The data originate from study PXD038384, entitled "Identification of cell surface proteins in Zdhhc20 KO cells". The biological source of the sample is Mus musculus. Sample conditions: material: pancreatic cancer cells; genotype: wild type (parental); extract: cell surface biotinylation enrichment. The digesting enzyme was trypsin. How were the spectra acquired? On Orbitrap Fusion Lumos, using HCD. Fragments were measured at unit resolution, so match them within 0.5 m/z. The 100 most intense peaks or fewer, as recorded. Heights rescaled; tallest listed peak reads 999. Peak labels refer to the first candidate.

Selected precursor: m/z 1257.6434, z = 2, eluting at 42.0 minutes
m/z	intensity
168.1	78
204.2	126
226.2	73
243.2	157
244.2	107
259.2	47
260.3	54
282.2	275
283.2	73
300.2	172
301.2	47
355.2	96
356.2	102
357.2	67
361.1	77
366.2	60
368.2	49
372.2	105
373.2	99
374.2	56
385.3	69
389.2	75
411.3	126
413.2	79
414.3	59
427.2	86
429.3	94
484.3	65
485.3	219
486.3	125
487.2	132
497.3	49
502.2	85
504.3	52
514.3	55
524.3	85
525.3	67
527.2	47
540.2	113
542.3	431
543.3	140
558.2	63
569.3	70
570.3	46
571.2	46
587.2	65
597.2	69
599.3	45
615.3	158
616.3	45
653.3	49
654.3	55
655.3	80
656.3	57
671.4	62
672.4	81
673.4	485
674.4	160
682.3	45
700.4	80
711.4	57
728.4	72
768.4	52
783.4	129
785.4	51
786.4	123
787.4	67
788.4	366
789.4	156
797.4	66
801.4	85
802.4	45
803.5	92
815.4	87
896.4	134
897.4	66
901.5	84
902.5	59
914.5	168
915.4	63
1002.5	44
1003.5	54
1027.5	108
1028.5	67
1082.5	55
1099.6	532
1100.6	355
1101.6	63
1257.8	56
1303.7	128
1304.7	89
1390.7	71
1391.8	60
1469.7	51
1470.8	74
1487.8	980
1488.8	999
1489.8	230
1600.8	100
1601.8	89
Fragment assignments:
243.2 → y2-NH3
260.3 → y2
282.2 → b3-H2O
300.2 → b3
385.3 → a4
413.2 → b4
485.3 → y4
514.3 → a5
524.3 → b5-H2O or y5-H2O
542.3 → y5 or b5
653.3 → b6-H2O
654.3 → b6-NH3
655.3 → y6-H2O
671.4 → b6
673.4 → y6
674.4 → y6 13C
768.4 → b7-H2O
786.4 → b7
787.4 → b7 13C
788.4 → y7
789.4 → y7 13C
896.4 → b8-H2O
901.5 → y8
902.5 → y8 13C
914.5 → b8
915.4 → b8 13C
1002.5 → y9
1027.5 → b9
1028.5 → b9 13C
1082.5 → y10-NH3
1099.6 → y10
1100.6 → y10 13C
1303.7 → y12
1304.7 → y12 13C
1390.7 → y13
1391.8 → y13 13C
1469.7 → y14-H2O
1470.8 → y14-NH3
1487.8 → y14
1488.8 → y14 13C
1600.8 → y15
1601.8 → y15 13C
Likeliest peptide: LSVLEEDQLPSGFPTIDMGPQLK
Conf.: secure, 99%
Modifications: none
Molecular formula: C112H180N26O37S
Calculated mass: 2513.2723 Da
Precursor mass error: -0.0 ppm
Matched intensity: 62%
Cleavages seen: 15 of 22
Protein: Receptor-type tyrosine-protein phosphatase F (Ptprf, A2A8L5)
Protein positions: 122-144
Species: Mus musculus
Neutral mass: 2513.272 Da
Order not shown by the fragments: L1-V3, G12-F13, M18-G19, P20-Q21, L22-K23